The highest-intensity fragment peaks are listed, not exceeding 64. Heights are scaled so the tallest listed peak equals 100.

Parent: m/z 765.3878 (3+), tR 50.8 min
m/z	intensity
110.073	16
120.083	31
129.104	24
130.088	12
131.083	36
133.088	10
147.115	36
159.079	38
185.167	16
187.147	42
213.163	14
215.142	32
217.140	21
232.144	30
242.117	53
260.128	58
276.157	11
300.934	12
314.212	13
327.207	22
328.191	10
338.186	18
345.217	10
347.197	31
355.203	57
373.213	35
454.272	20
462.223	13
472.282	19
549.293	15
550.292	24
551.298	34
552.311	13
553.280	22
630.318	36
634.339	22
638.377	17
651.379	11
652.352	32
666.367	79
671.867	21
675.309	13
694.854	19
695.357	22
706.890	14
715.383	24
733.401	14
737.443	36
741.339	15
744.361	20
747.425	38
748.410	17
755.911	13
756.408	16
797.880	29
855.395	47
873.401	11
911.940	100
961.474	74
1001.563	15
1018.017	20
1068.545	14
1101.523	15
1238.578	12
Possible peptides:
#1 SATLVIDIDQHDLENPADAEK | 99%
PTMs: none
Formula: C97H156N26O38
Error: +14.9 ppm
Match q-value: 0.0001
Peak assignments: Imm-H at 110.073, y1-H2O at 129.104, y1-NH3 at 130.088, a2 at 131.083, y1 at 147.115, b2 at 159.079, internal LV-CO at 185.167, internal TL-CO at 187.147, internal LV at 213.163, internal TL at 215.142, b3-H2O at 242.117, b3 at 260.128, y2 at 276.157, internal TLV at 314.212, internal VID at 328.191, a4 at 345.217, y3 at 347.197, b4-H2O at 355.203, b4 at 373.213, b5-H2O at 454.272, y4 at 462.223, b5 at 472.282, y6 at 630.318, y12-NH3 2+ at 675.309, y13 2+ at 741.339, y7 at 744.361, y14 2+ at 797.880, y15 2+ at 855.395, y8 at 873.401, y16 2+ at 911.940, y17 2+ at 961.474, y18 2+ at 1018.017, y19 2+ at 1068.545, y10 at 1101.523, y11 at 1238.578

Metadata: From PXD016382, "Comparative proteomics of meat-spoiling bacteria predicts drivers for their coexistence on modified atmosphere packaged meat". The sample was digested using trypsin. Mass spectrometer: Q Exactive HF-X. Fragmentation method: HCD.